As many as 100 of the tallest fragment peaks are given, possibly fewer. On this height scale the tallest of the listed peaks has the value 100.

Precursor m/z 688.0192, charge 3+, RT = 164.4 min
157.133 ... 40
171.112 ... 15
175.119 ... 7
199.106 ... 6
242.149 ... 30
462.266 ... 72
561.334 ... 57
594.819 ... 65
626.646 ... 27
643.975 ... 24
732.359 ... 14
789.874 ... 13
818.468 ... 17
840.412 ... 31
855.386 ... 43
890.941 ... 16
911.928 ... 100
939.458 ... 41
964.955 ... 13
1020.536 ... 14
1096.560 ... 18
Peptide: ALPTYEYKDYGSLVSLSR [90%]
Mods: none
Molecular formula: C94H144N22O30
Monoisotopic mass: 2061.0419 Da
Explained intensity: 52%
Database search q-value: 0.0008
Species: Pseudomonas putida
Measured neutral mass: 2061.036 Da
Annotated peaks:
* 462.27 = y4
* 561.33 = y5
* 939.46 = y16 2+
* 157.13 = a2
* 840.41 = y14 2+
* 626.65 = y16 3+
* 1096.56 = y10
* 818.47 = y8
* 890.94 = y15 2+
* 171.11 = internal PT-CO
* 175.12 = y1
* 199.11 = internal PT

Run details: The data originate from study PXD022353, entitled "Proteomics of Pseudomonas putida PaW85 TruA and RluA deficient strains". Organism(s): Pseudomonas putida KT2440. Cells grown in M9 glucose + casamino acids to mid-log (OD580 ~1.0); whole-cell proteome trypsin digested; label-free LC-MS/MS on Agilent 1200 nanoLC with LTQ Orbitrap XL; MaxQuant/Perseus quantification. Sample conditions: strain: PaW85 (KT2440 isogenic); material: whole cells; genotype: wild type; medium: M9 glucose + casamino acids; time: mid-log phase. Proteolysis: trypsin. Analysis was carried out on LTQ Orbitrap XL.